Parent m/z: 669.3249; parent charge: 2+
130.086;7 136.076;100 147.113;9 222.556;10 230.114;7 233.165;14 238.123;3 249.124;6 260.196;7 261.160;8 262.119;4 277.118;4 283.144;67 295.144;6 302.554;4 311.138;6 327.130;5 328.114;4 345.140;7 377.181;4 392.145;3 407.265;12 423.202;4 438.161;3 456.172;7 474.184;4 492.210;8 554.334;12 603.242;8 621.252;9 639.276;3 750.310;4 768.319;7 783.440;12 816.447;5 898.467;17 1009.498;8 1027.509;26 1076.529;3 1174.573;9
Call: YFEDTQFFIK
Reliability: secure
Alternative assignments: none close
Molecular formula: C66H88N12O18 | Precursor mass error: +1.0 ppm | Source protein: DNA-damage-repair/toleration protein DRT102 family (KK1_011097, A0A151TXM0) | Protein positions: 267-276 | Order not fixed by the main ion series: T5-Q6
Assignments:
130.086;7[y1-NH3] 136.076;100[imm. Y] 147.113;9[y1] 222.556;10[none] 230.114;7[int(TQ)] 233.165;14[int(FI-CO)] 238.123;3[none] 249.124;6[int(FE-CO)] 260.196;7[y2] 261.160;8[int(FI)] 262.119;4[none] 277.118;4[int(FE)] 283.144;67[a2] 295.144;6[int(FF)] 302.554;4[none] 311.138;6[b2] 327.130;5[int(DTQ-H2O)] 328.114;4[none] 345.140;7[int(DTQ)] 377.181;4[int(TQF)] 392.145;3[int(FED)] 407.265;12[y3] 423.202;4[int(QFF)] 438.161;3[none] 456.172;7[none] 474.184;4[int(EDTQ)] 492.210;8[int(DTQF)] 554.334;12[y4] 603.242;8[none] 621.252;9[none] 639.276;3[none] 750.310;4[none] 768.319;7[none] 783.440;12[y6] 816.447;5[none] 898.467;17[y7] 1009.498;8[y8-H2O] 1027.509;26[y8] 1076.529;3[none] 1174.573;9[y9]

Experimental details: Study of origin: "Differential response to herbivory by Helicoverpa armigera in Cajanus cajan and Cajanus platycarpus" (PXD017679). The sample was prepared from Cajanus cajan. Sample conditions: material: leaf. Proteolysis was carried out with trypsin. Tandem mass spectra were obtained on Q Exactive HF.